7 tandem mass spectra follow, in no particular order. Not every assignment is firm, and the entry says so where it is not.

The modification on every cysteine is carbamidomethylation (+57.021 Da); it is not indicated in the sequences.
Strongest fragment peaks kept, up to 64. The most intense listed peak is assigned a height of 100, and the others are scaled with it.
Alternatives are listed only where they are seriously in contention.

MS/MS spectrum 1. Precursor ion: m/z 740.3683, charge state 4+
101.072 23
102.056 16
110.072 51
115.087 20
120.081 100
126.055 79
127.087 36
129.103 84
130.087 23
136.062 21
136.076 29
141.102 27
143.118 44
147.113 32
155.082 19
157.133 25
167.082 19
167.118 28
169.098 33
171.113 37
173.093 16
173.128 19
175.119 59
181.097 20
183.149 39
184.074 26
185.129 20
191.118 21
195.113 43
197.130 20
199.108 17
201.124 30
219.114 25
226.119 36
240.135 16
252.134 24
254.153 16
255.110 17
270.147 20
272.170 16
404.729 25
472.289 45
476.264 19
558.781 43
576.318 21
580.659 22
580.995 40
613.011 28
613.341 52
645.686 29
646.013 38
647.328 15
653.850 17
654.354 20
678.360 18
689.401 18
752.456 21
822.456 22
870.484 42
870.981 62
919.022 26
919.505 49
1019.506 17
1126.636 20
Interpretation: NASGSLSELVT(+79.97)PHEILLPPDTSGVQSTK via the M+1 peak
Probability correct: 0.25
Close rivals: NASGSLS(+79.97)ELVTPHEILLPPDTSGVQSTK via the M+1 peak (confidence 0.10); NASGS(+79.97)LSELVTPHEILLPPDTSGVQSTK via the M+1 peak (confidence 0.10); NAS(+79.97)GSLSELVTPHEILLPPDTSGVQSTK via the M+1 peak (confidence 0.10)
The peaks do not settle the modification site.
Fragment matches for the leading candidate: 147.113 y1 | 1019.506 y10 | 558.781 y11++ | 129.103 y1-H2O | 130.087 y1-NH3 | 255.110 b3-H2O | 101.072 Imm-Q | 102.056 Imm-E | 110.072 Imm-H

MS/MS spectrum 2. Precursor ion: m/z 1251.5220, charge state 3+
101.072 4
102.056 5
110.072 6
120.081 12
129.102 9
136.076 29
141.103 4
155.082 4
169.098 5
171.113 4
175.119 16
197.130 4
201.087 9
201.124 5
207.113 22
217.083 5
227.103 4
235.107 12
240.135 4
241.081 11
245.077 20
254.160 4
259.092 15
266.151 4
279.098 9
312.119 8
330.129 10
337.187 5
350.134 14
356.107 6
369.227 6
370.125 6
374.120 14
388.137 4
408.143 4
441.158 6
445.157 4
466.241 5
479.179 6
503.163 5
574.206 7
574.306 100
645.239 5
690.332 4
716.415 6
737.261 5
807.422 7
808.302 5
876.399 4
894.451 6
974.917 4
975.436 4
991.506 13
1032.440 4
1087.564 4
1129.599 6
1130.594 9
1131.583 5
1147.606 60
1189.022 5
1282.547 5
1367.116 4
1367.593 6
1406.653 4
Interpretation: AYDEEEALGLADLAEDS(+79.97)EEEDDDPRSPMIGSFR via the M+1 peak
Probability correct: 0.90
Close rivals: none
Fragment matches: 175.119 y1 | 466.241 y4 | 807.422 y7 | 894.451 y8 | 1147.606 y10 | 574.306 y10++ | 235.107 b2 | 350.134 b3 | 479.179 b4 | 737.261 b6 | 808.302 b7 | 1129.599 y10-H2O | 1130.594 y10-NH3 | 974.917 y17-H3PO4++ | 1032.440 y18-H3PO4++ | 1189.022 y21-H3PO4++ | 1367.116 y25-H3PO4++ | 207.113 a2 | 171.113 int. LG | 201.087 int. EA | 217.083 int. DE-CO | 241.081 int. EE-H2O | 245.077 int. DE | 254.160 int. PR | 259.092 int. EE | 279.098 int. YD | 312.119 int. EEA-H2O | 330.129 int. EEA | 356.107 int. DEE-H2O | 370.125 int. EEE-H2O | 374.120 int. DEE | 388.137 int. EEE | 408.143 int. YDE | 503.163 int. DEEE | 102.056 Imm-E | 120.081 Imm-F | 136.076 Imm-Y

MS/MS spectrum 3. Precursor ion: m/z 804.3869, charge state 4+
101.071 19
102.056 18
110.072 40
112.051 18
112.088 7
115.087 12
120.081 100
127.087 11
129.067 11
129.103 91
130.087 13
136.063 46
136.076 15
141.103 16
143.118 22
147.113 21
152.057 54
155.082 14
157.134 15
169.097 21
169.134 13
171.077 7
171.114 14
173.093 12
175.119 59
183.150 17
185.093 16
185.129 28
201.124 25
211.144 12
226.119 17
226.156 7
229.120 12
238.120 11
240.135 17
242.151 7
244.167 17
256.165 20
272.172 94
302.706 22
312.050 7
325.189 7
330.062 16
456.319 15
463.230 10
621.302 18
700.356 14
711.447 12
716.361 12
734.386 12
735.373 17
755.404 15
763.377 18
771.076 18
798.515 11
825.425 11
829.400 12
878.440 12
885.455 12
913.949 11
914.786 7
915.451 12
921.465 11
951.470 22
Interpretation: RPPDHQASTLHDLGMLGPSSTS(+79.97)ILSASGGSR via the M+2 peak
Probability correct: 0.20
Close rivals: RPPDHQASTLHDLGMLGPSS(+79.97)TSILSASGGSR via the M+2 peak (confidence 0.15); RPPDHQASTLHDLGMLGPSST(+79.97)SILSASGGSR via the M+2 peak (confidence 0.10); RPPDHQASTLHDLGMLGPS(+79.97)STSILSASGGSR via the M+2 peak (confidence 0.10)
The peaks do not settle the modification site.
Fragment matches for the leading candidate: 175.119 y1 | 463.230 y5 | 621.302 y7 | 734.386 y8 | 763.377 b14++ | 885.455 b16++ | 913.949 b17++ | 716.361 y8-H2O | 101.071 Imm-Q | 110.072 Imm-H | 112.088 Imm-R-NH3

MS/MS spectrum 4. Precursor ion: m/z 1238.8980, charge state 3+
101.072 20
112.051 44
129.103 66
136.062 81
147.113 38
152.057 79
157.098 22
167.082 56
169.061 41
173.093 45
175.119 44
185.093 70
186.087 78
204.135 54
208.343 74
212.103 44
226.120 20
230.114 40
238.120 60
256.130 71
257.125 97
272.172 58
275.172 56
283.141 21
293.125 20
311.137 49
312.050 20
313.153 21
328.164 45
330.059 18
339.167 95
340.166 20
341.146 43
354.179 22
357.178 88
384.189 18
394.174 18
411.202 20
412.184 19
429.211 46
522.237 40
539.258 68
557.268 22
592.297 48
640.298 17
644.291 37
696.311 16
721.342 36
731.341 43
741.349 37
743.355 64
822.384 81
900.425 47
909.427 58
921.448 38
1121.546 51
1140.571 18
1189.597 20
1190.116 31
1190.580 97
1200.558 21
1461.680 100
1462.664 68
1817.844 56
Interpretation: GQAATQPSTKDDVS(+79.97)SATAVPSATPNEAEVTETSEAGK via the M+2 peak
Probability correct: 0.45
Close rivals: GQAATQPSTKDDVSS(+79.97)ATAVPSATPNEAEVTETSEAGK via the M+2 peak (confidence 0.25); GQAATQPSTKDDVSSAT(+79.97)AVPSATPNEAEVTETSEAGK via the M+2 peak (confidence 0.15)
The peaks do not settle the modification site.
Fragment matches for the leading candidate: 147.113 y1 | 204.135 y2 | 275.172 y3 | 592.297 y6 | 721.342 y7 | 822.384 y8 | 921.448 y9 | 1121.546 y11 | 1461.680 y14 | 731.341 y14++ | 1817.844 y18 | 909.427 y18++ | 186.087 b2 | 257.125 b3 | 328.164 b4 | 429.211 b5 | 557.268 b6 | 741.349 b8 | 1200.558 b12 | 129.103 y1-H2O | 900.425 y18-H2O++ | 169.061 b2-NH3 | 311.137 b4-NH3 | 411.202 b5-H2O | 412.184 b5-NH3 | 539.258 b6-H2O | 157.098 int. PS-CO | 167.082 int. PS-H2O | 173.093 int. AT | 185.093 int. PS | 212.103 int. PN | 226.120 int. QP | 230.114 int. TQ | 238.120 int. PSA-H2O | 256.130 int. PSA | 313.153 int. QPS | 341.146 int. PNE | 357.178 int. PSAT | 384.189 int. ATPN | 640.298 int. PNEAEV | 644.291 int. PSTKDD | 101.072 Imm-Q

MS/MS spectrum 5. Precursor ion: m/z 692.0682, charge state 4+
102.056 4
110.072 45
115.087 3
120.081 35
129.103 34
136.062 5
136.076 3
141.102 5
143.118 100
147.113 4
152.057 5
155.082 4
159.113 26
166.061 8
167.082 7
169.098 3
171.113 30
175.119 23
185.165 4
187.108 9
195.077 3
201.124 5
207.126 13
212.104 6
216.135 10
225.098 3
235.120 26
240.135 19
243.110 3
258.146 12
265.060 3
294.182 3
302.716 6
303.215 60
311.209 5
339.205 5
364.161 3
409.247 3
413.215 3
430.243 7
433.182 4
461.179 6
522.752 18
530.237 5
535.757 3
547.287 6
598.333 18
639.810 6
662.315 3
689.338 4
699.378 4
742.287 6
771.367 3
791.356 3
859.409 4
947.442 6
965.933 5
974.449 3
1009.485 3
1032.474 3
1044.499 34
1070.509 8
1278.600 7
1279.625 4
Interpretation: GLSVFSKQS(+79.97)EDEVPHPGVEDEDKR via the M+1 peak
Probability correct: 0.75
Close rivals: GLSVFS(+79.97)KQSEDEVPHPGVEDEDKR via the M+1 peak (confidence 0.20)
The peaks do not settle the modification site.
Fragment matches for the leading candidate: 175.119 y1 | 303.215 y2 | 547.287 y4 | 662.315 y5 | 791.356 y6 | 947.442 y8 | 1044.499 y9 | 522.752 y9++ | 1278.600 y11 | 639.810 y11++ | 689.338 y12++ | 171.113 b2 | 258.146 b3 | 974.449 y17-H3PO4++ | 240.135 b3-H2O | 339.205 b4-H2O | 143.118 a2 | 155.082 int. PG | 159.113 int. SV-CO | 169.098 int. SV-H2O | 187.108 int. SV | 201.124 int. LS | 207.126 int. PH-CO | 216.135 int. SK | 235.120 int. PH | 102.056 Imm-E | 110.072 Imm-H | 120.081 Imm-F

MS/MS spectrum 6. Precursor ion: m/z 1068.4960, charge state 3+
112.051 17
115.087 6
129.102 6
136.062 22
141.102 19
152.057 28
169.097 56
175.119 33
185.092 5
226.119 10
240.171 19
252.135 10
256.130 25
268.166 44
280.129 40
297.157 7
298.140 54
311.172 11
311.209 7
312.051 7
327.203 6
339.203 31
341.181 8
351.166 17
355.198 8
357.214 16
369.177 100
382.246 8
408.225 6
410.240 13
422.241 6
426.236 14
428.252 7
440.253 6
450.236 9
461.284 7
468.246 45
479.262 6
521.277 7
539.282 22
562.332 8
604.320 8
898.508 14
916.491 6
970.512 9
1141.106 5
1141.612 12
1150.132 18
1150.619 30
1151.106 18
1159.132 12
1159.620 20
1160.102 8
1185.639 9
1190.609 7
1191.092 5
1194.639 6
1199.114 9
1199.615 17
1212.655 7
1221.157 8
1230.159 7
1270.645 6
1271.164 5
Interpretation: LGAPMPDEMGSIDVVETMEIGGDRVT(+79.97)VFR via the M+2 peak
Probability correct: 0.25
Close rivals: LGAPMPDEMGS(+79.97)IDVVETMEIGGDRVTVFR via the M+2 peak (confidence 0.15); LGAPMPDEMGSIDVVET(+79.97)MEIGGDRVTVFR via the M+2 peak (confidence 0.15)
The peaks do not settle the modification site.
Fragment matches for the leading candidate: 175.119 y1 | 351.166 y5++ | 1199.615 y10 | 339.203 b4 | 311.209 a4

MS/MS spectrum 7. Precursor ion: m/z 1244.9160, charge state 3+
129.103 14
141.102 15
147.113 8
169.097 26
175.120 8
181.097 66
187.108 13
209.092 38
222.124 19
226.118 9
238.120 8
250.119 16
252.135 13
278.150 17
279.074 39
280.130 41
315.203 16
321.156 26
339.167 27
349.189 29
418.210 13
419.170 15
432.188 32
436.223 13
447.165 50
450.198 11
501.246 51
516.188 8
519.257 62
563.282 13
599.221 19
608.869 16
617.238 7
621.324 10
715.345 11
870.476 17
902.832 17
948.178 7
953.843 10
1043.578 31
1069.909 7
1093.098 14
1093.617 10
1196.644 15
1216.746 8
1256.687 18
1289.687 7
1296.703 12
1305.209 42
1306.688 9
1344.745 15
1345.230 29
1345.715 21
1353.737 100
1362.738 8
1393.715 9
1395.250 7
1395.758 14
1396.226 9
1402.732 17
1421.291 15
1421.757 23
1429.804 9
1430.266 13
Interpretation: DVPT(+79.97)PAST(+79.97)PPPTEVPETLVQSDNRPRPLVS(+79.97)PAK
Probability correct: 0.65
Close rivals: DVPT(+79.97)PAS(+79.97)TPPPTEVPETLVQSDNRPRPLVS(+79.97)PAK (confidence 0.15)
The peaks do not settle the modification site.
Fragment matches for the leading candidate: 147.113 y1 | 315.203 y3 | 1402.732 y25++ | 129.103 y1-H2O | 339.167 y6-NH3++ | 1216.746 y11-H3PO4 | 1296.703 y11-H2O | 608.869 y11-H3PO4++ | 1043.578 y19-H3PO4++ | 1093.098 y20-H3PO4++ | 1256.687 y23-H3PO4++ | 1305.209 y24-H3PO4++ | 1353.737 y25-H3PO4++ | 1393.715 y25-H2O++ | 563.282 b6-H3PO4 | 187.108 a2 | 447.165 int. PT(+79.97)PA | 621.324 int. PPPTEV

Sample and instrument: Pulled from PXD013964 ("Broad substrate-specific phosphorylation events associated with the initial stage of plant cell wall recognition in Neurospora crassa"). Sampled organism(s): Neurospora crassa. Proteolytic enzyme: trypsin. The peptides were measured on Q Exactive.